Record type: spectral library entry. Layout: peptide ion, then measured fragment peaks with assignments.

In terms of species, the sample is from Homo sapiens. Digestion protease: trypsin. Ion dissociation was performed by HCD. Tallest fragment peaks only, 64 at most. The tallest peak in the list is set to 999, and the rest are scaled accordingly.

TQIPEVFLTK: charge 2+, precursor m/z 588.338
```
119.081 -> 217;
120.079 -> 13 <imm F>;
129.065 -> 15;
129.102 -> 10 <y(1)-H2O>;
130.083 -> 18;
147.110 -> 10 <y(1)>;
175.116 -> 13;
178.047 -> 26;
186.087 -> 37;
195.077 -> 107;
202.117 -> 23 <a(2)>;
212.102 -> 20 <b(2)-H2O>;
213.082 -> 26;
227.097 -> 18;
227.107 -> 18;
230.067 -> 15;
230.092 -> 18;
230.114 -> 999 <b(2)>;
230.142 -> 18;
242.150 -> 11 <int(QI)>;
244.165 -> 12;
248.158 -> 29 <y(2)>;
315.200 -> 11 <a(3)>;
325.190 -> 20 <b(3)-H2O>;
343.197 -> 136 <b(3)>;
343.230 -> 20 <y(3)-H2O>;
361.241 -> 20 <y(3)>;
417.239 -> 36 <y(7)²⁺>;
445.253 -> 20;
473.233 -> 20;
473.783 -> 35 <y(8)²⁺>;
508.304 -> 16 <y(4)>;
530.195 -> 20;
534.262 -> 10;
558.313 -> 20;
570.211 -> 20;
573.604 -> 18;
579.818 -> 15 <prec-NH3²⁺>;
579.844 -> 20;
607.368 -> 30;
669.364 -> 20;
687.375 -> 35;
833.480 -> 613 <y(7)>;
834.470 -> 18;
834.496 -> 25;
946.526 -> 18;
946.564 -> 193 <y(8)>;
947.599 -> 13
```
Reliability: 99%

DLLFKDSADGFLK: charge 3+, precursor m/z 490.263
```
120.081 -> 63 <imm F>;
129.103 -> 195 <y(1)-H2O>;
130.086 -> 18 <y(1)-NH3>;
141.101 -> 16;
147.113 -> 34 <y(1)>;
156.101 -> 20;
183.111 -> 15;
201.124 -> 729 <a(2)>;
226.120 -> 11;
229.119 -> 430 <b(2)>;
233.165 -> 29 <int(LF-CO)>;
260.196 -> 17 <y(2)>;
261.158 -> 13 <int(LF)>;
276.171 -> 36 <int(FK)>;
296.196 -> 14;
342.204 -> 54 <b(3)>;
391.196 -> 12 <int(FKD)>;
414.226 -> 19 <y(11)³⁺>;
426.702 -> 15 <y(8)²⁺>;
451.920 -> 27 <y(12)³⁺>;
464.287 -> 53 <y(4)>;
478.256 -> 12;
481.749 -> 14 <y(9)-H2O²⁺>;
484.257 -> 21 <prec-H2O³⁺>;
555.283 -> 15 <y(10)-H2O²⁺>;
564.291 -> 456 <y(10)²⁺>;
579.314 -> 54 <y(5)>;
603.312 -> 10;
611.830 -> 26 <y(11)-H2O²⁺>;
620.834 -> 999 <y(11)²⁺>;
650.354 -> 20 <y(6)>;
664.297 -> 19;
737.385 -> 31 <y(7)>;
777.383 -> 14;
819.421 -> 13 <b(7)>;
852.416 -> 133 <y(8)>;
980.508 -> 52 <y(9)>
```
Reliability: 99%

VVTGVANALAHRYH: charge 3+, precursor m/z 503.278
```
102.054 -> 37;
110.071 -> 19 <imm H>;
129.101 -> 41;
130.084 -> 11;
136.074 -> 10 <imm Y>;
147.113 -> 14;
156.076 -> 31 <y(1)>;
159.074 -> 11;
171.149 -> 329 <a(2)>;
173.130 -> 11;
187.142 -> 12;
199.144 -> 252 <b(2)>;
247.105 -> 10;
258.145 -> 29 <int(VTG)>;
300.193 -> 26 <b(3)>;
319.142 -> 17 <y(2)>;
375.219 -> 10;
437.230 -> 36 <y(12)³⁺>;
449.731 -> 15;
458.245 -> 14;
464.250 -> 29;
470.253 -> 22 <y(13)³⁺>;
475.244 -> 16 <y(3)>;
477.750 -> 14;
478.000 -> 18;
478.252 -> 19;
481.184 -> 13;
491.252 -> 19 <y(8)²⁺>;
491.594 -> 12;
497.273 -> 189 <prec-H2O³⁺>;
499.463 -> 17;
506.718 -> 13;
526.773 -> 55 <y(9)²⁺>;
540.205 -> 13;
569.967 -> 33;
576.308 -> 33 <y(10)²⁺>;
577.809 -> 14;
586.813 -> 19;
604.818 -> 119 <y(11)²⁺>;
608.296 -> 14;
612.308 -> 14 <y(4)>;
646.339 -> 18 <y(12)-H2O²⁺>;
646.655 -> 60;
646.825 -> 18 <y(12)-NH3²⁺>;
655.343 -> 999 <y(12)²⁺>;
670.013 -> 12;
683.342 -> 46 <y(5)>;
695.871 -> 11 <y(13)-H2O²⁺>;
704.878 -> 72 <y(13)²⁺>;
796.423 -> 20 <y(6)>;
797.408 -> 11;
867.455 -> 23 <y(7)>;
981.506 -> 13 <y(8)>
```
Reliability: 99%